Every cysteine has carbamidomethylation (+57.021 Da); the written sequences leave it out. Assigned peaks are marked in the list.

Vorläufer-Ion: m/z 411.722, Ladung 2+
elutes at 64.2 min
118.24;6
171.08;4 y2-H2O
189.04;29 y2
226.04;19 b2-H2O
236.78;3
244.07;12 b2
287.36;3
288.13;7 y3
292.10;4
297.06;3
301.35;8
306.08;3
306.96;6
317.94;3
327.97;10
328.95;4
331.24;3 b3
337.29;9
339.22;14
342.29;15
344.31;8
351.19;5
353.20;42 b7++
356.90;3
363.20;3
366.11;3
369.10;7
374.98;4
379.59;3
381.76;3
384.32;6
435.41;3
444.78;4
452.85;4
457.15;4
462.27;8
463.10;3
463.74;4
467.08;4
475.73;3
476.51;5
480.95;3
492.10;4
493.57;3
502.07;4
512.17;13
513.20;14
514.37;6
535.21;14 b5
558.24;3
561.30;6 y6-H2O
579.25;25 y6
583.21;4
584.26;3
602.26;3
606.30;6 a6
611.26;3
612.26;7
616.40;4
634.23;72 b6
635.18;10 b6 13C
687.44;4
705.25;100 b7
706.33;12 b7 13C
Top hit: DKSGFVAV
Probability correct: 0.99
Modified residues: none | Elemental formula: C37H59N9O12 | Bond coverage: 5 of 7 | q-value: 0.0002 | Source protein: Sulfide:quinone oxidoreductase, mitochondrial (hmt2, O94284) | Position in protein: 315-322 | Taxon: Schizosaccharomyces pombe | Precursor neutral mass: 821.429 Da | Residues whose order the peaks leave open: D1-K2, G4-F5

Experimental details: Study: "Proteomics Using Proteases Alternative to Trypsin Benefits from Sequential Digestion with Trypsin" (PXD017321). Species sampled: Schizosaccharomyces pombe OY26. Sample details: strain: oy26; material: whole cell lysate; extract: in-gel digest with AspN. Digestion was done with Asp-N. The spectra come from LTQ Orbitrap Elite, and fragmentation was by CID. Low-resolution MS/MS; allow 0.5 m/z on fragment masses.